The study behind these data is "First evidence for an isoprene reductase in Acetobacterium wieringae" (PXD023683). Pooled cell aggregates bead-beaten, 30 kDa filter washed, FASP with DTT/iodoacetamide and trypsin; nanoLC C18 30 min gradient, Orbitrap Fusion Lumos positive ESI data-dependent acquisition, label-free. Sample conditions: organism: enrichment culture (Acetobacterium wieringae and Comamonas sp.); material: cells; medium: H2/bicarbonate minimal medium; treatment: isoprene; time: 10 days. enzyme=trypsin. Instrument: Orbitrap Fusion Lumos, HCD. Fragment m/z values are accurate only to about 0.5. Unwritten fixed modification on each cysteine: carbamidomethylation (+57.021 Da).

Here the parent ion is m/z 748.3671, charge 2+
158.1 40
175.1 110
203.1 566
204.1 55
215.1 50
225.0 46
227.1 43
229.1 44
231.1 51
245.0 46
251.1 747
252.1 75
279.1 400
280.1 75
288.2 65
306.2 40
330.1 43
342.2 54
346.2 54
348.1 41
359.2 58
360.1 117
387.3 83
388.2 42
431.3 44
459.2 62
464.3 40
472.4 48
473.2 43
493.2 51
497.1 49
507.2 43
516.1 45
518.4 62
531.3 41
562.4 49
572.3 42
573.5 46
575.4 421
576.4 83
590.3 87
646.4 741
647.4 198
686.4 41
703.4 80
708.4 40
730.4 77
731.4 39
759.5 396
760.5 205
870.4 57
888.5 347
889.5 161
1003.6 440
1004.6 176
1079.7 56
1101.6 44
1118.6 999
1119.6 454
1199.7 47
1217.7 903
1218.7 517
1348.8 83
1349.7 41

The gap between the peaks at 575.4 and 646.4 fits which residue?
They sit 71.0 apart, and that matches alanine (A) (residue mass 71.0).

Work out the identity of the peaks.
158.1 = y1-NH3; 175.1 = y1; 251.1 = a2; 279.1 = b2; 288.2 = y2; 360.1 = b3-H2O; 387.3 = y3; 493.2 = b4; 518.4 = y4; 575.4 = y5; 576.4 = y5 13C; 590.3 = b5-H2O; 646.4 = y6; 647.4 = y6 13C; 759.5 = y7; 760.5 = y7 13C; 870.4 = y8-H2O; 888.5 = y8; 889.5 = y8 13C; 1003.6 = y9; 1004.6 = y9 13C; 1101.6 = y10-NH3; 1118.6 = y10; 1119.6 = y10 13C; 1199.7 = y11-H2O; 1217.7 = y11; 1218.7 = y11 13C; 1348.8 = y12; 1349.7 = y12 13C

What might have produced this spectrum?
FMVDDEIAGMVLR
How sure: almost certain
Competing matches: none found

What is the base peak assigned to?
Peak at m/z 1118.6, assigned y10: the last 10 residues (DDEIAGMVLR), charge 1+.

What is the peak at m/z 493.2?
Peak at m/z 493.2, assigned b4: the first 4 residues (FMVD), charge 1+.